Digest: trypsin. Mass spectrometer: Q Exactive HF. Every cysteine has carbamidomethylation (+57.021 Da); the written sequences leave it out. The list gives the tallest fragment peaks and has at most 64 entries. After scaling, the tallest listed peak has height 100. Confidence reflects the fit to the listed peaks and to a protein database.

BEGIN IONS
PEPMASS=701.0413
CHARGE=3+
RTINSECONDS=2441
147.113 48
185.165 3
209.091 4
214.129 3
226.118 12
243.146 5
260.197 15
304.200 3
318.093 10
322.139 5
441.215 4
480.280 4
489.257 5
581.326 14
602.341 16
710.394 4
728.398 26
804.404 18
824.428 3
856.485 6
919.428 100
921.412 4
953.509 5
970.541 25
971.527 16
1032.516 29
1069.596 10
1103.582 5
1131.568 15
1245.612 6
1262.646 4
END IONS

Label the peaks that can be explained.
147.11 y_1 | 260.20 y_2 | 480.28 y_4 | 581.33 y_5 | 728.40 y_6 | 856.49 y_7 | 970.54 y_8 | 1069.60 y_9 | 214.13 b_2 | 489.26 b_4 | 602.34 b_5 | 804.40 b_7 | 919.43 b_8 | 1032.52 b_9 | 1131.57 b_10 | 1245.61 b_11 | 710.39 y_6-H2O | 953.51 y_8-NH3 | 1103.58 a_10 | 243.15 int NK | 318.09 int SDD | 322.14 int TGY

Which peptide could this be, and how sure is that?
GRQFLSDDIVNKFTGYLK (0.99)

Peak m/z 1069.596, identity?
The peak at m/z 1069.596 is assigned to y_9, which represents the last 9 residues (VNKFTGYLK), charge 1+.

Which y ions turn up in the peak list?
y1, y2, y4, y5, y6, y7, y8 and y9.

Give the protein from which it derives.
Venom protein (A0A646QCB8, Hemiscolopendra marginata), residues 142 to 159.